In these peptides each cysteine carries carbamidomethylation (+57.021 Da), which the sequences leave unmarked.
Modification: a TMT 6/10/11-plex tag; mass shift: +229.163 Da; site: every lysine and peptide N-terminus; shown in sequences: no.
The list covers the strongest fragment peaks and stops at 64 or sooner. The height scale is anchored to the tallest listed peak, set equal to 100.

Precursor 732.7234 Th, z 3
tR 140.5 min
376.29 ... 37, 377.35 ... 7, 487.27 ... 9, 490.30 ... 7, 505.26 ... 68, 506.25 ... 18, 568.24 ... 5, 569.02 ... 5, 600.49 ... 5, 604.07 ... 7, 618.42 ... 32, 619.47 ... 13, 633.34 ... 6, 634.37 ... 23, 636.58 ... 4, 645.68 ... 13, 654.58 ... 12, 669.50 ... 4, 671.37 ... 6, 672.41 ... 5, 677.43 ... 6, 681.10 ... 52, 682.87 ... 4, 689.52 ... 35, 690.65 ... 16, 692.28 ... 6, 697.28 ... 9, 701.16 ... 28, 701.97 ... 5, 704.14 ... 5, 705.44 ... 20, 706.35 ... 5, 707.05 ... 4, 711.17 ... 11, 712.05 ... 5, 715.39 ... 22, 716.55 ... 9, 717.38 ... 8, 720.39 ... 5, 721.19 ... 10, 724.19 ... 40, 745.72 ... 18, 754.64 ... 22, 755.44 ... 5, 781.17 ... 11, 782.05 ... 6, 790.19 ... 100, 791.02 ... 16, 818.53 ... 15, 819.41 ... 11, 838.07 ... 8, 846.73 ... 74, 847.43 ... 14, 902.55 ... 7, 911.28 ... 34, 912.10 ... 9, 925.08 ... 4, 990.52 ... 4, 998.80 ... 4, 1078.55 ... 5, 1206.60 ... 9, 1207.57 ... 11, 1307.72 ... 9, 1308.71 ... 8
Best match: LFSDGNSQGATAEAIEK
Confidence: 0.99
Close rivals: -
PTMs: only the fixed ones | Elemental formula: C89[13C]8H156N22[15N]2O33 | Error: +0.4 ppm | Bonds covered: 12 of 16 | Measured neutral mass: 2195.148 Da | Cleavage: one end was not made by the enzyme
Fragment ions:
376.29,y(1)
377.35,y(1) M+1
490.30,b(2)
505.26,y(2)
506.25,y(2) M+1
568.24,b(9)++
600.49,y(3)-H2O
604.07,b(10)++
618.42,y(3)
619.47,y(3) M+1
654.58,b(11)++
671.37,y(4)-H2O
681.10,b(12)-H2O++
689.52,y(4)
690.65,y(4) M+1
692.28,b(4)
715.39,y(12)-H2O++
724.19,y(12)++
754.64,b(13)++
781.17,b(14)-H2O++
790.19,b(14)++
818.53,y(5)
846.73,b(15)++
911.28,b(16)++
990.52,y(7)
1078.55,b(8)
1206.60,b(10)
1307.72,b(11)
1308.71,b(11) M+1

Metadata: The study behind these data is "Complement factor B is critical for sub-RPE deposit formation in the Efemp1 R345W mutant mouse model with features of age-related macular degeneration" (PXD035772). The sample was prepared from Mus musculus. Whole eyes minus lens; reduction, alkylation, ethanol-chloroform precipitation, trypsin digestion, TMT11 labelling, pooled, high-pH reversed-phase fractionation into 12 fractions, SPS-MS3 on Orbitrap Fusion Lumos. Cleavage enzyme: trypsin. Run on Orbitrap Fusion Lumos, fragmented with CID. Fragment tolerance: 0.5 m/z.